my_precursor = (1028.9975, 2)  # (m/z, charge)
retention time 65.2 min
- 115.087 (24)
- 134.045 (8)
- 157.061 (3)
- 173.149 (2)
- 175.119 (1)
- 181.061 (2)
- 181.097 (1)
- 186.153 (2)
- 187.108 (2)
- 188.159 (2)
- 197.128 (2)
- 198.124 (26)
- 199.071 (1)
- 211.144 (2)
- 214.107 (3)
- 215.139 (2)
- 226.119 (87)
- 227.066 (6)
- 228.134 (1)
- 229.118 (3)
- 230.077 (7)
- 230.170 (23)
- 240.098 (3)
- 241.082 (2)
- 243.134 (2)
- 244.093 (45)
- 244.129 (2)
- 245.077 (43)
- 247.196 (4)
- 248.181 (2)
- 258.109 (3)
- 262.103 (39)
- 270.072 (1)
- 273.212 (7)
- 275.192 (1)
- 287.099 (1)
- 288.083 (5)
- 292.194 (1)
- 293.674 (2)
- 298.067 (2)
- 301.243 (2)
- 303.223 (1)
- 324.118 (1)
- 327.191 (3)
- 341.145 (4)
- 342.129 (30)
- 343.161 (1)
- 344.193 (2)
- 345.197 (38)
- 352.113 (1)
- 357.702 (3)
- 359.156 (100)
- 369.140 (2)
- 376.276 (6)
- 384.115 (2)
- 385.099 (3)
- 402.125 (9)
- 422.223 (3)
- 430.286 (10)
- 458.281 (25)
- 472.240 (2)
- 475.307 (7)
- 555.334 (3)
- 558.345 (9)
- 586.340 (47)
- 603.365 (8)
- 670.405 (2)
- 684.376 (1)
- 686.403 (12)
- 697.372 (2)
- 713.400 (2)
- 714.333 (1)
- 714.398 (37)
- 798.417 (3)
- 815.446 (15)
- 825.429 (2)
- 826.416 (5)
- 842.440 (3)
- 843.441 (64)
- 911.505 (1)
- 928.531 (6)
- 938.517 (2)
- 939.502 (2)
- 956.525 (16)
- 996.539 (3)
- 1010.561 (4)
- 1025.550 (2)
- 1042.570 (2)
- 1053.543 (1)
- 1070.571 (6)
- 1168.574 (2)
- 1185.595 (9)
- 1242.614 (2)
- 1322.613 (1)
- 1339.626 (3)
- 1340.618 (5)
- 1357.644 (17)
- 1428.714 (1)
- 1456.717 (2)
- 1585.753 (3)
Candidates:
1) [+229.1629]-DLQQEINDGDVEIPQD (0.99)
Modified residues: a TMT 6/10/11-plex tag on the N-terminus; Elemental formula: C83[13C]4H138N21[15N]O35; Calculated monoisotopic mass: 2055.9799 Da; Intensity explained: 85%; Cleavages seen: 15 of 15; Neutral mass: 2055.980 Da; Residues whose order the peaks leave open: none
Peak labels:
134.045: y1
198.124: PQ-CO internal
211.144: IP internal
215.139: EI-CO internal
226.119: PQ internal
228.134: IN internal
229.118: VE internal
230.077: ND internal
230.170: whole tag
240.098: QE-H2O internal
243.134: EI internal
244.093: y2-H2O
245.077: y2-NH3
258.109: QE internal
262.103: y2
287.099: NDG internal
288.083: DGD internal
341.145: y3-H2O
342.129: y3-NH3
343.161: IND internal
345.197: b1
359.156: y3
402.125: NDGD internal
430.286: a2
458.281: b2
472.240: y4
558.345: a3
586.340: b3
686.403: a4
697.372: b4-NH3
714.398: b4
815.446: a5
825.429: b5-H2O
826.416: b5-NH3
843.441: b5
928.531: a6
938.517: b6-H2O
939.502: b6-NH3
956.525: b6
1042.570: a7
1053.543: b7-NH3
1070.571: b7
1168.574: b8-NH3
1185.595: b8
1242.614: b9
1339.626: b10-H2O
1340.618: b10-NH3
1357.644: b10
1428.714: a11
1456.717: b11
1585.753: b12

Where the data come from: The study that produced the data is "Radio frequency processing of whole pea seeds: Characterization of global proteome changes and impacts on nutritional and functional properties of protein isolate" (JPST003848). In terms of species, the sample is from Lathyrus oleraceus subsp. oleraceus. Sample details: material: seed protein isolate. Proteins were cut into peptides with trypsin. Tandem mass spectra were obtained on Q Exactive by means of HCD fragmentation.